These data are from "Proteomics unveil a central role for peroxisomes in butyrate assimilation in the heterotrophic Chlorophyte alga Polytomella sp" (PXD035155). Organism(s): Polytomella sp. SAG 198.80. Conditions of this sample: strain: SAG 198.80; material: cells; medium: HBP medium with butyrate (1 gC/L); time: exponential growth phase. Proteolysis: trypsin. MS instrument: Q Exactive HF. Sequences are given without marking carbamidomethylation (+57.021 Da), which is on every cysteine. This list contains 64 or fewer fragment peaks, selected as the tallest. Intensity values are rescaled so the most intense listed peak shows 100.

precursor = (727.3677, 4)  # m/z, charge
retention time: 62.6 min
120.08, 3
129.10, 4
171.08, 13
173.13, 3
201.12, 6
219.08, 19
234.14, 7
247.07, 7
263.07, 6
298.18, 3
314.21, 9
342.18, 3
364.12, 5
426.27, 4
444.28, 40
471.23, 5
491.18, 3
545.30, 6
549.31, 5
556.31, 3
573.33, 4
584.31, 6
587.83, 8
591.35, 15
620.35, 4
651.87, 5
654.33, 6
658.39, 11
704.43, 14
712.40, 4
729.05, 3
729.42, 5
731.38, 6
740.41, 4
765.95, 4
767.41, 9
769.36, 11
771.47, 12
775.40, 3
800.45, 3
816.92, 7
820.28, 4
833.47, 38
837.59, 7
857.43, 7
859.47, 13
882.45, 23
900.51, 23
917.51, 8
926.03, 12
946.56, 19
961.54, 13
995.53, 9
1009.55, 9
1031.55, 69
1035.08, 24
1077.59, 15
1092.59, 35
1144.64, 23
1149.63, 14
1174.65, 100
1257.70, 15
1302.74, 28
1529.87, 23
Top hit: DM[Oxidation]TDMLDFAALHNIKPMIELFPLSK [0.85]; DMTDM[Oxidation]LDFAALHNIKPMIELFPLSK [0.10]
These differ only in where the modification sits.
Modified residues: oxidation on M2
Molecular formula: C131H208N30O38S3
Precursor mass error: -0.4 ppm
Cleavages seen: 17 of 24
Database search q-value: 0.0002
From protein: Alcohol dehydrogenase-like C-terminal domain-containing protein (PPAR00522_LOCUS15429, A0A7S0V6N0)
Location: 114-138
Fragment ions (top candidate):
120.08, 3 <imm(F)>
129.10, 4 <y1-H2O>
171.08, 13 <?>
173.13, 3 <internal LS-CO>
201.12, 6 <internal LS>
219.08, 19 <internal DM-CO>
234.14, 7 <y2>
247.07, 7 <internal DM>
263.07, 6 <b2>
298.18, 3 <internal PLS>
314.21, 9 <?>
342.18, 3 <internal PMI>
364.12, 5 <b3>
426.27, 4 <y4-H2O>
444.28, 40 <y4>
471.23, 5 <internal PMIE>
491.18, 3 <?>
545.30, 6 <?>
549.31, 5 <?>
556.31, 3 <y14+++>
573.33, 4 <y5-H2O>
584.31, 6 <internal PMIEL>
587.83, 8 <y10++>
591.35, 15 <y5>
620.35, 4 <?>
651.87, 5 <y11++>
654.33, 6 <?>
658.39, 11 <?>
704.43, 14 <y6>
712.40, 4 <?>
729.05, 3 <?>
729.42, 5 <?>
731.38, 6 <internal PMIELF>
740.41, 4 <?>
765.95, 4 <?>
767.41, 9 <?>
769.36, 11 <?>
771.47, 12 <?>
775.40, 3 <?>
800.45, 3 <?>
816.92, 7 <?>
820.28, 4 <b7-H2O>
833.47, 38 <y7>
837.59, 7 <?>
857.43, 7 <?>
859.47, 13 <?>
882.45, 23 <?>
900.51, 23 <?>
917.51, 8 <y16-NH3++>
926.03, 12 <y16++>
946.56, 19 <y8>
961.54, 13 <y17++>
995.53, 9 <?>
1009.55, 9 <?>
1031.55, 69 <?>
1035.08, 24 <y18++>
1077.59, 15 <y9>
1092.59, 35 <y19++>
1144.64, 23 <?>
1149.63, 14 <?>
1174.65, 100 <y10>
1257.70, 15 <?>
1302.74, 28 <y11>
1529.87, 23 <y13>